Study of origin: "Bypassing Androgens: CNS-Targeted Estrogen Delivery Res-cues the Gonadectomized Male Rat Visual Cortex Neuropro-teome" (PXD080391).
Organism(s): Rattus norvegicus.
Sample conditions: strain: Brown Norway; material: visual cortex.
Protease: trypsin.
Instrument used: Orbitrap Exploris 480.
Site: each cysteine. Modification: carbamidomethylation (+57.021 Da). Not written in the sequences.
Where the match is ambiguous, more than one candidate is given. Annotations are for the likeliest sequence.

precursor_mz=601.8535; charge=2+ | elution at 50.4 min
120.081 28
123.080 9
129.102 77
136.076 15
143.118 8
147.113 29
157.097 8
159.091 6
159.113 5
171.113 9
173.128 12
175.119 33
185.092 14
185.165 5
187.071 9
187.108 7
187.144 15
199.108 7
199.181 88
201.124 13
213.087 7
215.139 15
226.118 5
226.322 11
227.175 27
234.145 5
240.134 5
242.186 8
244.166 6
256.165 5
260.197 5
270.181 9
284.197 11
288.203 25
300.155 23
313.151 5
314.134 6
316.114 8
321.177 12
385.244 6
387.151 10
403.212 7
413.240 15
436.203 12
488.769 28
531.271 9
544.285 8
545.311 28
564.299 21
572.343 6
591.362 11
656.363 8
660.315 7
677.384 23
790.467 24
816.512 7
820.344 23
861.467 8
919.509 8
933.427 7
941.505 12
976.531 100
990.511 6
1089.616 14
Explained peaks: {"147.113": "y1+ +K", "234.145": "y2+ +S", "321.177": "y3+ +S", "436.203": "y4+ +D", "564.299": "y5+ +K", "677.384": "y6+ +L", "790.467": "y7+ +L", "919.509": "y8+ +E", "976.531": "y9+ +G", "488.769": "y9++", "1089.616": "y10+ +L", "545.311": "y10++", "227.175": "b2+ +LL", "284.197": "b3+ +G", "413.240": "b4+ +E", "129.102": "y1-H2O+", "199.181": "a2+", "385.244": "a4+", "143.118": "int LG-CO", "171.113": "int LG", "187.071": "int GE", "242.186": "int LK", "300.155": "int LGE"}
Possible identities:
- LLGELLKDSSK (confidence 99%)
Mass error: +0.5 ppm
Bond coverage: 10 of 10
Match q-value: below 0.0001
Observed mass: 1201.692 Da